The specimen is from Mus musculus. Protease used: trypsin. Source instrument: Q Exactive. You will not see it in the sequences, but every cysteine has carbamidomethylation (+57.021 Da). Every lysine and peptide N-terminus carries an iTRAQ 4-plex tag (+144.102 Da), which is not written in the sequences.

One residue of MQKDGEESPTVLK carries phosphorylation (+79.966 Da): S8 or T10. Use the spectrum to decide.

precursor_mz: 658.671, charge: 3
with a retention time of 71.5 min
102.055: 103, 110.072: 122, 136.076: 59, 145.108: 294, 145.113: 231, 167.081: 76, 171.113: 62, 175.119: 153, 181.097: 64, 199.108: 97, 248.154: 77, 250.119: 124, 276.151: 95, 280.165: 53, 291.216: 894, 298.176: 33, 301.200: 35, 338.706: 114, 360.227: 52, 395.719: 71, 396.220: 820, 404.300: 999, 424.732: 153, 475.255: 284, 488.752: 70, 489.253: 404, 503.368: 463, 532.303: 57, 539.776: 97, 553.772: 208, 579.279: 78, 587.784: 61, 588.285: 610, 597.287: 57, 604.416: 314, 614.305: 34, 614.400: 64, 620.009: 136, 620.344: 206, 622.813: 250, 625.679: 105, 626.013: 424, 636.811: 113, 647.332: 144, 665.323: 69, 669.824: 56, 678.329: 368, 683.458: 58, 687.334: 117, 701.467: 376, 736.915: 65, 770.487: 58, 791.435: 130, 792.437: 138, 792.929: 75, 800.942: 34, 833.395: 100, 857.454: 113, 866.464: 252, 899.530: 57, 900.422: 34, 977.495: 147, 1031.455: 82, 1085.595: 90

MQKDGEES[Phospho]PTVLK, with S8 as the site. Looking at y4 at 604.416 and y5 at 701.467, the match is with S8, not with T10.

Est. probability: 99%
Matched peaks: 102.055 imm(E), 145.108 whole tag, 171.113 int(PT-CO), 181.097 int(PT-H2O), 199.108 int(PT), 248.154 a1, 276.151 b1, 280.165 int(PTV-H2O), 291.216 y1, 298.176 int(PTV), 338.706 b3++, 396.220 b4++, 404.300 y2, 424.732 b5++, 489.253 b6++, 503.368 y3, 553.772 b7++, 588.285 b8-H3PO4++, 604.416 y4, 626.013 parent-H3PO4+++, 636.811 b9-H3PO4++, 683.458 y5-H2O, 687.334 b10-H3PO4++, 701.467 y5, 736.915 y11-H3PO4++, 770.487 y6-H3PO4, 791.435 b4, 800.942 y12-H3PO4++, 833.395 b12-H2O++, 899.530 y7-H3PO4, 977.495 b6, 1085.595 y9-H3PO4